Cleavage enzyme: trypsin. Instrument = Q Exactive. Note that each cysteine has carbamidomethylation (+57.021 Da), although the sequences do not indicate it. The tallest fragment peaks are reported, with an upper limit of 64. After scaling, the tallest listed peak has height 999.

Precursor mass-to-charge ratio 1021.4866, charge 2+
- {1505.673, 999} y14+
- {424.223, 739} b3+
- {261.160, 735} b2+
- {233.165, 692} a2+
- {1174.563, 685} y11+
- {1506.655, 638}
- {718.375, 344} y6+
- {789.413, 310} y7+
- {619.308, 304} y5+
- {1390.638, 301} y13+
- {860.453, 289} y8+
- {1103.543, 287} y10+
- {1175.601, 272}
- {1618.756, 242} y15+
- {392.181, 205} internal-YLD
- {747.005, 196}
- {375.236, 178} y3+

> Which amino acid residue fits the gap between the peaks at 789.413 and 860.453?
A gap of 71.040 fits alanine (A), residue mass 71.037.

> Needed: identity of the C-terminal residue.
Arginine, R.

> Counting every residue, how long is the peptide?
18 amino acid residues.

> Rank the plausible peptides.
FIYLDSEAQDAAVEDSIR
Est. probability: 99%

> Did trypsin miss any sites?
None present.

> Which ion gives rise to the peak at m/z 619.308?
At m/z 619.308: y5+, corresponding to the last 5 residues (EDSIR), charge 1+.

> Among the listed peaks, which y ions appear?
y3, y5, y6, y7, y8, y10, y11, y13, y14 and y15.